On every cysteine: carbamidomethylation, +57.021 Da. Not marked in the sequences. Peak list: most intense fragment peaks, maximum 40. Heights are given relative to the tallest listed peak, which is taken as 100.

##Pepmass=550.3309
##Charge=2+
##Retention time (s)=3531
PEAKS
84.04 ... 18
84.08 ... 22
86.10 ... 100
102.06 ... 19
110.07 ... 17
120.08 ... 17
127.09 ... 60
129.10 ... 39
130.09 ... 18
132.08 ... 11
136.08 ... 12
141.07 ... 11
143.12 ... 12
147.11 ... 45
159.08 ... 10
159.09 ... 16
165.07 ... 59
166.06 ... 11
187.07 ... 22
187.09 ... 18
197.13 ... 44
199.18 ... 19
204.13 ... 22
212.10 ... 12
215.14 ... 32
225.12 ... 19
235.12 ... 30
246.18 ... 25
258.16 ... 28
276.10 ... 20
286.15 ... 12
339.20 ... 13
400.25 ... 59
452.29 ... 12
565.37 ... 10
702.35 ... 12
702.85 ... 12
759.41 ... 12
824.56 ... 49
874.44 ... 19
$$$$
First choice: M(+15.99)QPQIILLK
Match confidence: very likely, 90%
Modifications: oxidation on M1
Molecular formula: C50H90N12O13S
Theoretical neutral mass: 1098.6471 Da
Mass error: +0.1 ppm
Explained intensity: 36%
Bonds covered: 2 of 8
Protein match: T-complex protein 1 subunit eta (A0A7M6UCQ1)
Location: 1-9
Taxon: Nasonia vitripennis
Observed mass: 1098.647 Da
Order taken from the database: M1-Q2, P3-L8
Identified fragments: Q-NH3 immonium at 84.04, K-NH3 immonium at 84.08, L/I immonium at 86.10, y1-H2O at 129.10, y1-NH3 at 130.09, y1 at 147.11, b2-CH4SO at 212.10, b2 at 276.10, internal PQI at 339.20, internal PQII at 452.29, internal PQIIL at 565.37, y7 at 824.56

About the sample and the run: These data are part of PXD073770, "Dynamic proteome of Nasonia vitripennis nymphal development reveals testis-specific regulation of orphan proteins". The sample was obtained from Nasonia vitripennis. Protein digestion was performed with trypsin. MS/MS acquired on Q Exactive HF.